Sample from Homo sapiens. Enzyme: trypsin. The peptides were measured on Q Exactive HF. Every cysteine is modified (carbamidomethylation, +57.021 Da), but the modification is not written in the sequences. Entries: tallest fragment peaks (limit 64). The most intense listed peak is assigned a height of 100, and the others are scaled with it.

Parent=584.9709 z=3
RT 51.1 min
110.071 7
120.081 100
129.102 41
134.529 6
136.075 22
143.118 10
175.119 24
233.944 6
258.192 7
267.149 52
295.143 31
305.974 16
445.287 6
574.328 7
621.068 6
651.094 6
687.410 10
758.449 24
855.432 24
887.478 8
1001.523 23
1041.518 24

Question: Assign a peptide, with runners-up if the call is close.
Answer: {"FFVADTANEALEAAKR": 0.99}

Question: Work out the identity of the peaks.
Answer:
ion	m/z
immonium F	120.081
y1	175.119
a2	267.149
b2	295.143
y4	445.287
y5	574.328
y6	687.410
y7	758.449
y8	887.478
y9	1001.523

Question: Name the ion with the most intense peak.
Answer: You are looking at immonium F at m/z 120.081, which corresponds to the immonium ion of phenylalanine.

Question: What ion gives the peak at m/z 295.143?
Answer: The m/z 295.143 peak is b2, meaning the first 2 residues (FF), charge 1+.

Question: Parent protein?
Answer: Succinate--CoA ligase [GDP-forming] subunit beta, mitochondrial (SUCLG2, Q96I99), residues 59 to 74.

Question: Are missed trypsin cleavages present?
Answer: Missed sites: 1, after K15.